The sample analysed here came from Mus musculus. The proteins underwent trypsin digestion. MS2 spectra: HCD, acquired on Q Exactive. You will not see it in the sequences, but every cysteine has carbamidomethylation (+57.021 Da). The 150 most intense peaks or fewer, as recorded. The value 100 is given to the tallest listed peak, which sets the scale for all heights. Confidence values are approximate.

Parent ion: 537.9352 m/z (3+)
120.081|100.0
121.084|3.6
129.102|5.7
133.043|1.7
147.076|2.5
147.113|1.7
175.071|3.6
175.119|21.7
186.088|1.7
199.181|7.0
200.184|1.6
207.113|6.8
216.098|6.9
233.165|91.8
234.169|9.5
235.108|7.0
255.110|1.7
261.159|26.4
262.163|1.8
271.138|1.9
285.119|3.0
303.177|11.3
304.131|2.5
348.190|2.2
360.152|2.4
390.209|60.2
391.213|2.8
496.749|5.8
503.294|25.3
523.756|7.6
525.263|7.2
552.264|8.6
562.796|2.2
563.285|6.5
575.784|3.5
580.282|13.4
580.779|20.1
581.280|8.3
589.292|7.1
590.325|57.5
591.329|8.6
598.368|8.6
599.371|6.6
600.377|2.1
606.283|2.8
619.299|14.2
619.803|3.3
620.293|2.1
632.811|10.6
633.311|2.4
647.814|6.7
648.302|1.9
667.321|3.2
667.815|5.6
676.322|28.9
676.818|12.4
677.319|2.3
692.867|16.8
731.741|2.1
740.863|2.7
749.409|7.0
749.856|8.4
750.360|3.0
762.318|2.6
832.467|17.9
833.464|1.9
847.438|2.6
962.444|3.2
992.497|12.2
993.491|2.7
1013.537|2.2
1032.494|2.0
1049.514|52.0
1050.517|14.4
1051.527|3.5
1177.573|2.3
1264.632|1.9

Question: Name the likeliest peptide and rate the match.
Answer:
1. LFSSQGCK(+114.04)SISQR, firm, 99%

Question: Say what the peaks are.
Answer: 120.081 imm. F, 121.084 imm. F iso1, 133.043 imm. C(cam), 147.076 int. SS-CO, 175.071 int. SS, 175.119 y1, 186.088 int. QG, 207.113 int. FS-CO, 216.098 int. SQ, 233.165 a2, 234.169 a2 iso1, 235.108 int. FS, 261.159 b2, 262.163 b2 iso1, 303.177 y2, 348.190 b3, 360.152 int. SSQG, 390.209 y3, 391.213 y3 iso1, 496.749 y7 2+, 503.294 y4, 525.263 y8 2+, 563.285 b5, 580.282 y9-H2O 2+, 580.779 y9-NH3 2+, 581.280 y9-NH3 2+ iso1, 589.292 y9 2+, 590.325 y5, 591.329 y5 iso1, 632.811 y10 2+, 633.311 y10 2+ iso1, 667.321 y11-H2O 2+, 667.815 y11-NH3 2+, 676.322 y11 2+, 676.818 y11 2+ iso1, 677.319 y11 2+ iso2, 749.856 y12 2+, 750.360 y12 2+ iso1, 762.318 b7-H2O, 832.467 y6, 833.464 y6 iso1, 992.497 y7, 1032.494 y8-NH3, 1049.514 y8, 1050.517 y8 iso1, 1051.527 y8 iso2, 1177.573 y9

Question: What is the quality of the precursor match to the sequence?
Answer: The calculated m/z comes out at 537.9351, for an error of +0.2 ppm.

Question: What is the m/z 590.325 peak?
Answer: Peak m/z 590.325 -> y5: the last 5 residues (SISQR), charge 1+.

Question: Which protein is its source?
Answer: Torsin-3A (Tor3a, Q9ER38), residues 367 to 379.